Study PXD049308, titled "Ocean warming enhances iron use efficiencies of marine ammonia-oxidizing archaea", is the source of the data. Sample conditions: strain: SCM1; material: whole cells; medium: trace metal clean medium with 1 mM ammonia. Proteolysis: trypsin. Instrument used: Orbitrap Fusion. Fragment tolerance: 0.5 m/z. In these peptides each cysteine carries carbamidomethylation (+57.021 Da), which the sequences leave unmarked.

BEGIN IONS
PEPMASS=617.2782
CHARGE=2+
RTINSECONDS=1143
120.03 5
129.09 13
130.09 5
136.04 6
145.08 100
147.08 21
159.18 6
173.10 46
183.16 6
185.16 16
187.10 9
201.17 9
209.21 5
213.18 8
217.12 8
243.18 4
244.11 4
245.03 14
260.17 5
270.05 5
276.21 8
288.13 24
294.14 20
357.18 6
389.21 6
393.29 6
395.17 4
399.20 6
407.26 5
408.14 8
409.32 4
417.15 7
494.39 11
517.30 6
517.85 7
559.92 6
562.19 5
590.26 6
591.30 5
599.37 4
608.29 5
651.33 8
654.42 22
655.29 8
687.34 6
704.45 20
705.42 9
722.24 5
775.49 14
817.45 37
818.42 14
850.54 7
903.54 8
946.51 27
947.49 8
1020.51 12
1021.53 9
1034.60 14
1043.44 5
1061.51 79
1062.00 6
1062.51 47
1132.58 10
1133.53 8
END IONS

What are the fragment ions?
120.03 → imm F
129.09 → y1-H2O
136.04 → imm Y
145.08 → a2
147.08 → y1
173.10 → b2
260.17 → a3
276.21 → y2-H2O
288.13 → b3
294.14 → y2
389.21 → a4
393.29 → y3
399.20 → b4-H2O
417.15 → b4
494.39 → y4
562.19 → b5-H2O
608.29 → precursor-H2O²⁺
654.42 → y5
655.29 → y5 M+1
722.24 → b6-H2O
817.45 → y6
818.42 → y6 M+1
946.51 → y7
947.49 → y7 M+1
1043.44 → y8-H2O
1061.51 → y8
1132.58 → y9
1133.53 → y9 M+1

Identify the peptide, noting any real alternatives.
1. TADEYCTVFK 0.99